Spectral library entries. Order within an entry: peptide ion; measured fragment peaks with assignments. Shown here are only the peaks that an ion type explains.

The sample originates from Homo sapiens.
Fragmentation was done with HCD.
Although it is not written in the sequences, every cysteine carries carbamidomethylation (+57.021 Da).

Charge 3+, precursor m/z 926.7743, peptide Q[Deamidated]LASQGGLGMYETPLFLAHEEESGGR
136.075; 166 <Imm-Y>
141.066; 58 <internal AS-H2O>
159.076; 43 <internal AS>
186.087; 40 <internal QG>
198.087; 57 <internal SQ-H2O>
209.102; 38 <internal AH>
211.143; 46 <internal PL>
215.113; 39 <y2-NH3+>
215.139; 405 <a2+>
216.098; 104 <internal SQ>
225.123; 68 <b2-H2O+>
243.133; 262 <b2+>
293.113; 133 <internal YE>
296.160; 97 <b3-H2O+>
314.170; 113 <b3+>
358.211; 106 <internal PLF>
376.151; 60 <internal YET-H2O>
376.192; 84 <y4+>
383.191; 121 <b4-H2O+>
394.159; 81 <internal YET>
400.220; 39 <internal LASQ>
450.692; 98 <y8++>
451.229; 39 <internal LAHE>
471.296; 77 <internal PLFL>
505.234; 83 <y5+>
625.289; 60 <b7-H2O+>
634.276; 64 <y6+>
721.357; 312 <y13++>
763.322; 171 <y7+>
771.879; 210 <y14++>
827.392; 87 <y15-H2O++>
900.375; 362 <y8+>
917.933; 168 <y16++>
971.415; 414 <y9+>
1011.964; 173 <y18++>
1084.500; 336 <y10+>
1231.572; 173 <y11+>
1344.659; 140 <y12+>
1424.676; 41 <y13-NH3+>
1441.703; 1000 <y13+>
1542.752; 198 <y14+>
1834.865; 61 <y16+>
Confidence in the match: 95%

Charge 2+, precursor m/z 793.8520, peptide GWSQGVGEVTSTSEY
136.076; 537 <Imm-Y>
159.091; 172 <Imm-W>
171.076; 79 <internal TS-H2O>
182.081; 982 <y1+>
187.070; 82 <internal GE>
189.087; 358 <internal TS>
199.071; 145 <internal SE-H2O>
216.096; 98 <internal SQ>
216.114; 199 <a2+>
217.082; 865 <internal SE>
244.108; 870 <b2+>
273.118; 95 <internal SQG>
293.113; 1000 <y2-H2O+>
300.119; 99 <internal TSE-H2O>
311.124; 88 <y2+>
318.128; 86 <internal TSE>
331.141; 126 <b3+>
380.147; 88 <y3-H2O+>
398.154; 154 <y3+>
405.159; 163 <internal STSE>
499.201; 140 <y4+>
586.232; 192 <y5+>
587.289; 152 <a6+>
597.273; 182 <b6-H2O+>
598.261; 303 <b6-NH3+>
615.287; 366 <b6+>
669.271; 106 <y6-H2O+>
687.281; 169 <y6+>
801.346; 118 <b8+>
Confidence in the match: 99%

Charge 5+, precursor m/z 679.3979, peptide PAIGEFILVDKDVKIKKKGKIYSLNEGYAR
120.083; 291 <Imm-F>
136.078; 1000 <Imm-Y>
141.104; 341 <a2+>
169.100; 427 <b2+>
175.122; 73 <y1+>
246.159; 44 <y2+>
282.184; 96 <b3+>
300.159; 26 <internal IGE>
334.144; 96 <internal GEF>
409.225; 58 <y3+>
466.252; 323 <y4+>
468.254; 135 <b5+>
595.289; 235 <y5+>
597.310; 52 <b6-H2O+>
615.324; 249 <b6+>
709.338; 414 <y6+>
728.410; 200 <b7+>
749.911; 52 <y13++>
813.966; 53 <y14++>
814.467; 77 <y14++ isotope>
818.476; 39 <y21+++>
822.429; 134 <y7+>
841.490; 62 <b8+>
851.505; 75 <y22+++>
909.459; 170 <y8+>
1072.524; 162 <y9+>
1185.612; 64 <y10+>
1370.727; 48 <y12+>
Confidence in the match: 99%

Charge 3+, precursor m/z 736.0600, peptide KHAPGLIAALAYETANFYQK
120.081; 131 <Imm-F>
129.103; 278 <y1-H2O+>
130.087; 193 <y1-NH3+>
136.076; 690 <Imm-Y>
147.113; 251 <y1+>
155.082; 43 <internal PG>
157.134; 148 <internal IA-CO>
185.129; 137 <internal IA>
199.182; 188 <internal LI-CO>
207.114; 137 <internal AY-CO>
227.177; 78 <internal LI>
235.109; 133 <internal AY>
256.167; 80 <internal IAA>
257.162; 137 <y2-H2O+>
258.146; 78 <y2-NH3+>
265.121; 123 <internal YE-CO>
268.168; 61 <internal PGL>
275.173; 190 <y2+>
292.130; 35 <internal YQ>
293.114; 155 <internal YE>
319.190; 34 <b3-H2O+>
327.204; 59 <internal AALA>
333.156; 48 <internal ANF>
337.198; 136 <b3+>
359.227; 46 <b7++>
394.745; 350 <b8++>
425.185; 48 <internal NFY>
430.263; 802 <b9++>
438.235; 329 <y3+>
486.806; 558 <b10++>
522.326; 563 <b11++>
585.306; 230 <y4+>
603.857; 187 <b12++>
604.359; 291 <b6+>
668.376; 198 <b13++>
689.448; 41 <a7+>
699.344; 318 <y5+>
717.445; 177 <b7+>
788.482; 304 <b8+>
854.401; 61 <y7-NH3+>
859.523; 513 <b9+>
871.436; 1000 <y7+>
972.603; 265 <b10+>
982.459; 69 <y8-H2O+>
1000.479; 694 <y8+>
1043.643; 457 <b11+>
1163.539; 825 <y9+>
1234.581; 363 <y10+>
Confidence in the match: 99%

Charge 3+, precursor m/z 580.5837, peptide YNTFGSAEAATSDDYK
102.055; 301 <Imm-E>
120.081; 107 <Imm-F>
129.102; 243 <y1-H2O+>
130.086; 96 <y1-NH3+>
136.075; 1000 <Imm-Y>
147.113; 202 <y1+>
216.098; 27 <internal GSA>
250.120; 27 <a2+>
261.086; 48 <b2-NH3+>
278.113; 183 <b2+>
288.120; 55 <internal SAE>
310.175; 328 <y2+>
318.093; 29 <internal SDD>
361.150; 58 <b3-H2O+>
364.657; 27 <y6++>
379.161; 59 <b3+>
391.170; 61 <y7-H2O++>
419.139; 55 <internal TSDD>
425.204; 110 <y3+>
426.688; 77 <y8-H2O++>
540.226; 116 <y4+>
627.261; 302 <y5+>
652.272; 70 <b6-H2O+>
653.251; 28 <b6-NH3+>
723.311; 70 <b7-H2O+>
724.289; 85 <b7-NH3+>
728.307; 447 <y6+>
799.343; 314 <y7+>
853.341; 101 <b8-NH3+>
870.376; 242 <precursor++>
981.411; 69 <y9-H2O+>
1196.492; 28 <y12-H2O+>
Confidence in the match: 99%

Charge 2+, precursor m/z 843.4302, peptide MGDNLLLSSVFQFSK
120.081; 337 <Imm-F>
129.102; 221 <y1-H2O+>
130.086; 58 <y1-NH3+>
147.112; 160 <y1+>
173.128; 23 <internal LS-CO>
183.113; 39 <internal LS-H2O>
187.107; 39 <internal SV>
189.069; 33 <b2+>
199.180; 27 <internal LL-CO>
200.140; 41 <internal NL-CO>
201.122; 46 <internal LS>
216.134; 26 <y2-H2O+>
227.175; 29 <internal LL>
228.133; 55 <internal NL>
230.077; 45 <internal DN>
234.144; 171 <y2+>
256.127; 26 <internal SSV-H2O>
274.139; 28 <internal SSV>
276.133; 395 <internal FQ>
286.083; 27 <b3-H2O+>
287.097; 106 <internal GDN>
304.094; 124 <b3+>
334.174; 59 <internal SVF>
341.216; 162 <internal NLL>
343.161; 47 <internal DNL>
381.213; 433 <y3+>
390.142; 30 <a4+>
400.182; 179 <internal GDNL>
401.110; 117 <b4-NH3+>
418.137; 170 <b4+>
423.202; 38 <internal FQF>
462.236; 56 <internal SVFQ>
491.258; 67 <y4-H2O+>
492.242; 150 <y4-NH3+>
503.227; 150 <a5+>
509.270; 286 <y4+>
514.194; 267 <b5-NH3+>
531.221; 319 <b5+>
616.307; 130 <a6+>
627.277; 69 <b6-NH3+>
639.310; 45 <y5-NH3+>
644.310; 183 <b6+>
656.341; 454 <y5+>
755.409; 111 <y6+>
824.425; 40 <y7-H2O+>
929.472; 993 <y8+>
1042.552; 1000 <y9+>
1155.641; 666 <y10+>
Confidence in the match: 99%